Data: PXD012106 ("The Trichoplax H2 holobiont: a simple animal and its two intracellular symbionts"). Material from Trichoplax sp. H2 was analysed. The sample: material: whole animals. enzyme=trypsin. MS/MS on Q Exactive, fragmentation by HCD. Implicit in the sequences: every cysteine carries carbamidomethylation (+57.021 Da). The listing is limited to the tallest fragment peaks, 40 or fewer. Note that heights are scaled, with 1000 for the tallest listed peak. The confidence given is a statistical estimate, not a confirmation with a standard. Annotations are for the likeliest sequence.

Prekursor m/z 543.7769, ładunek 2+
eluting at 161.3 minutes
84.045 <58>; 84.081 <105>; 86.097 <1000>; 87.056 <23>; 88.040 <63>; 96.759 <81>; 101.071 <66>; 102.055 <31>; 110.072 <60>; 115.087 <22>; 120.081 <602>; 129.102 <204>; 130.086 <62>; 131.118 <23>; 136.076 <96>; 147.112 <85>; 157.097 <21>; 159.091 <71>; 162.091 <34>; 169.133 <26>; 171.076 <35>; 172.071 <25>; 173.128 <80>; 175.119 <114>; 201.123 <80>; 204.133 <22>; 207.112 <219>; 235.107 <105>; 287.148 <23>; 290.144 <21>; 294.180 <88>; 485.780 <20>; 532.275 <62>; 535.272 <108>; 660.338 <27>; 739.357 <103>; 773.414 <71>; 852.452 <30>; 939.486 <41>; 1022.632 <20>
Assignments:
ion	m/z
y1 +K	147.112
y2 +F	294.180
y6	739.357
y7 +I	852.452
y8 +S	939.486
b2 +FS	235.107
y1-H2O	129.102
y1-NH3	130.086
a2	207.112
precursor-NH3^2	535.272
int. SI-CO	173.128
int. SI	201.123
E-H2O immonium	84.045
K-NH3 immonium	84.081
L/I immonium	86.097
Q immonium	101.071
E immonium	102.055
F immonium	120.081
Hits:
  FSISTQEFK [very strong]
Mods: none | Formula: C50H75N11O16 | Monoisotopic mass: 1085.5393 Da | Error: -0.1 ppm | Bond coverage: 5 of 8 | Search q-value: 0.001 | Measured neutral mass: 1085.539 Da